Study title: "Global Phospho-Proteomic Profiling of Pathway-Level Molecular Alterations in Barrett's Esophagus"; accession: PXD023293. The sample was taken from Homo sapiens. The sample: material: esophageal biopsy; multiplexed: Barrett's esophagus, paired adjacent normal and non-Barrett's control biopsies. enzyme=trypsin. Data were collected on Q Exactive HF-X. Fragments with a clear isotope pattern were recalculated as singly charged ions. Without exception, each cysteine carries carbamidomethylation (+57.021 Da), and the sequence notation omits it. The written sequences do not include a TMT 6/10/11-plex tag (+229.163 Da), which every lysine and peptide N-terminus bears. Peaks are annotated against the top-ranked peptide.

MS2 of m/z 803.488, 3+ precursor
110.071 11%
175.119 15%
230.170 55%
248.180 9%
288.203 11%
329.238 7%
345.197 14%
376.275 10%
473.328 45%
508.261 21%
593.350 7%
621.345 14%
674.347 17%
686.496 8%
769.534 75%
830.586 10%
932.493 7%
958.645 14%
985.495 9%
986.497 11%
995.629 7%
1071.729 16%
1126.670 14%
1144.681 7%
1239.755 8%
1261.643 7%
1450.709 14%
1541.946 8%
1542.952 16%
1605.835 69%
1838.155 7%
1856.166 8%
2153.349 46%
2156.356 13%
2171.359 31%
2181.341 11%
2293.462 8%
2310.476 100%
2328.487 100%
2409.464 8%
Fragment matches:
| m/z | ion |
|---|---|
| 230.17 | whole tag |
| 329.24 | b1+ |
| 376.28 | y1+ |
| 473.33 | y2+ |
| 686.50 | b2+ |
| 769.53 | b3-H3PO4+ |
| 830.59 | y3+ |
| 958.65 | y4+ |
| 995.63 | b5-H3PO4+ |
| 1071.73 | y5+ |
| 1126.67 | b6-H3PO4+ |
| 1239.76 | b7-H3PO4+ |
| 1541.95 | y9+ |
| 1838.16 | b10-H3PO4+ |
Putative IDs: {"VKT[Phospho]PEMIIQKPK": "99%"}
Backbone bonds with an ion: 8 of 11
From protein: Neuroblast differentiation-associated protein AHNAK (AHNAK, Q09666)
Residues whose order the peaks leave open: P4-I7